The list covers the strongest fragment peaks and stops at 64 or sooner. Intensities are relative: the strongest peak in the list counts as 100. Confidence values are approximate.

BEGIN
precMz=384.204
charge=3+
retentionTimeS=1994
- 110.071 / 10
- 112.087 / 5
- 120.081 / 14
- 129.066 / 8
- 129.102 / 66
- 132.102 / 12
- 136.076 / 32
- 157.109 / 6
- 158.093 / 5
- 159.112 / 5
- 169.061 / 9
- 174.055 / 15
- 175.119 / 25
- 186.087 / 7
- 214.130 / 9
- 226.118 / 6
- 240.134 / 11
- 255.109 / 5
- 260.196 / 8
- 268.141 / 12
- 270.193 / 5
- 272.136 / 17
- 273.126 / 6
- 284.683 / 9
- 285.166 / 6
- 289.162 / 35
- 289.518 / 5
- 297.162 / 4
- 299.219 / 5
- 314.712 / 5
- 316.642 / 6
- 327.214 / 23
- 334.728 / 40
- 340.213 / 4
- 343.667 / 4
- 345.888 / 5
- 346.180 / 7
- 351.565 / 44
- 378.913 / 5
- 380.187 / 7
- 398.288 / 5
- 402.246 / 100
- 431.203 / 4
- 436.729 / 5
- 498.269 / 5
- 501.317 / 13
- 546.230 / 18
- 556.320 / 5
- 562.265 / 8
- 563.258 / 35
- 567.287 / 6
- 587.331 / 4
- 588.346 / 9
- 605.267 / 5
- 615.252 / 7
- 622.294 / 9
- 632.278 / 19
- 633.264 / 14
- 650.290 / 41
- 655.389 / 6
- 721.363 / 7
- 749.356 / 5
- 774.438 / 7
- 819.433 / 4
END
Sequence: QRYDSVINR
Probability: 99%
Other possibilities: none
Calculated mass: 1149.5891 Da; Cleavages seen: 6 of 8; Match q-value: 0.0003
Ion assignments: y1 +R (175.12) | y2 +N (289.16) | y3 +I (402.25) | y4 +V (501.32) | y5 +S (588.35) | b2 +QR (285.17) | b4 +YD (563.26) | b5 +S (650.29) | b6 +V (749.36) | y1-H2O (157.11) | y1-NH3 (158.09) | y2-NH3 (272.14) | b2-NH3 (268.14) | b3-NH3 (431.20) | b4-NH3 (546.23) | b4-H2O(2+) (273.13) | b5-H2O (632.28) | b5-NH3 (633.26) | b5-H2O(2+) (316.64) | a5 (622.29) | a6 (721.36) | immonium R-NH3 (112.09) | immonium Y (136.08)

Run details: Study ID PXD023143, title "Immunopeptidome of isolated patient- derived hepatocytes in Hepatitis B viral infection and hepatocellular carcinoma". The sample derives from Homo sapiens. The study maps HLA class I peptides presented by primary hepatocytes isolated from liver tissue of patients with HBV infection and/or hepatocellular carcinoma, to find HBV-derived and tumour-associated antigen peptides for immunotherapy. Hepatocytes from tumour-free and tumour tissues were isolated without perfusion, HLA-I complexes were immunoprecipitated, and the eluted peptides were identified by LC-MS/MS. Sample conditions: extract: HLA-I bound peptides (immunoprecipitation). The peptides under study were measured in the absence of a protease digestion step. Instrument used: Orbitrap Fusion Lumos. Fragmentation used: HCD.